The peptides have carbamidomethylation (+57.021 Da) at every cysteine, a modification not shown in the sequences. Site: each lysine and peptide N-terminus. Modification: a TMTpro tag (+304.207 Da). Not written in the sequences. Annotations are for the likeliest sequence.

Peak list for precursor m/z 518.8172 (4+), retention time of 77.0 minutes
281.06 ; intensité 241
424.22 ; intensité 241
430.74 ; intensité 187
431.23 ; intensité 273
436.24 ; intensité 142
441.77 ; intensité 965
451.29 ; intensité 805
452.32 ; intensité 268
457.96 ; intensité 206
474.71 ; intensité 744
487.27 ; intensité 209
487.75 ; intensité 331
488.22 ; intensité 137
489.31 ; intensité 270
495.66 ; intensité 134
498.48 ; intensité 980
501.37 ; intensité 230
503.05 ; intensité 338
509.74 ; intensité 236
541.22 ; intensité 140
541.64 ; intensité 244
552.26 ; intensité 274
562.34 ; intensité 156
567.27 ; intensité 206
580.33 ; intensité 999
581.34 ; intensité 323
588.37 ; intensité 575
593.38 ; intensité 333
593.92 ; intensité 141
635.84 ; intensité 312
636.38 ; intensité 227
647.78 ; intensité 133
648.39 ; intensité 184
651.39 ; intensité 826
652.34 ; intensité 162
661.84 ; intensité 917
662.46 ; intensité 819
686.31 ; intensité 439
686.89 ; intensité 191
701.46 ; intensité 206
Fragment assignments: 580.33 y2+, 498.48 b11+++, 441.77 b9+++, 661.84 b9++, 651.39 y3+, 451.29 y1+, 474.71 b10+++, 588.37 b3+, 686.31 y9++, 593.38 b8++, 581.34 y2+ isotope, 635.84 y8++, 489.31 b2+, 452.32 y1+ isotope, 567.27 y7++, 701.46 b4+, 652.34 y3+ isotope, 562.34 y2-H2O+
Peptide matches:
1. ALVITHFVHVAEK (prob. 0.99)
Elemental formula: C85[13C]14H160N20[15N]4O23 | Cleavages seen: 10 of 12 | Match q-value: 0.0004 | Observed mass: 2071.240 Da | Order not shown by the fragments: A1-L2, F7-V8

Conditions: The sample was prepared from Homo sapiens. Proteins were subjected to digestion with trypsin. Frag. method: CID. Fragment m/z values are accurate only to about 0.5.